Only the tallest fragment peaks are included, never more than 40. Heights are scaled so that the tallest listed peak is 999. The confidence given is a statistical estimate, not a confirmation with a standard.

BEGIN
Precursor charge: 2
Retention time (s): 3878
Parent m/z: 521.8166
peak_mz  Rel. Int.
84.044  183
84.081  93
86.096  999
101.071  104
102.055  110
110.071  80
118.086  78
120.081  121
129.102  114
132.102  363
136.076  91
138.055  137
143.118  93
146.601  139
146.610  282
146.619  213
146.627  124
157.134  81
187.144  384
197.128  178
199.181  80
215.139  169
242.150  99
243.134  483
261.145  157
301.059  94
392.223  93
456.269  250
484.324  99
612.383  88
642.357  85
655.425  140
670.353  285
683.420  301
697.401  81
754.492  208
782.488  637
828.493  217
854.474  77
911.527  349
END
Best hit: TLLRQAVEL (near certain)
Chemical formula: C46H83N13O14; Calculated monoisotopic mass: 1041.6182 Da; Precursor error: +0.4 ppm; Bonds covered: 6 of 8; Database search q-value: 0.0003; Source protein: WD repeat-containing protein 26 (WDR26, Q9H7D7); Residues: 303-311; Observed mass: 1041.619 Da
Peak assignments:
mz,ion
84.044,immonium E-18
86.096,immonium L/I
101.071,immonium Q
102.055,immonium E
132.102,y1
187.144,a2
197.128,b2-18
215.139,b2
243.134,y2-18
261.145,y2
456.269,b8^2
484.324,b4
612.383,b5
655.425,a6
683.420,b6
697.401,y6-18
754.492,a7
782.488,b7
828.493,y7
911.527,b8

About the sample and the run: The sample is from Homo sapiens. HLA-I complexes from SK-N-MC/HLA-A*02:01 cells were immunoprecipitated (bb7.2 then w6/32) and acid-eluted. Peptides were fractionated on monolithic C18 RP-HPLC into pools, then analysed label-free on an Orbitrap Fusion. Conditions of this sample: run type: fraction series; strain: SK-N-MC expressing HLA-A*02:01; material: cells; health: Ewing sarcoma; treatment: interferon gamma; dose: 100 IU/mL; time: 24 h; extract: HLA class I peptides (bb7.2 immunoprecipitation); fraction: 2. Data were acquired on peptides that had not been treated with a protease. The spectra come from Orbitrap Fusion, and fragmentation was by HCD.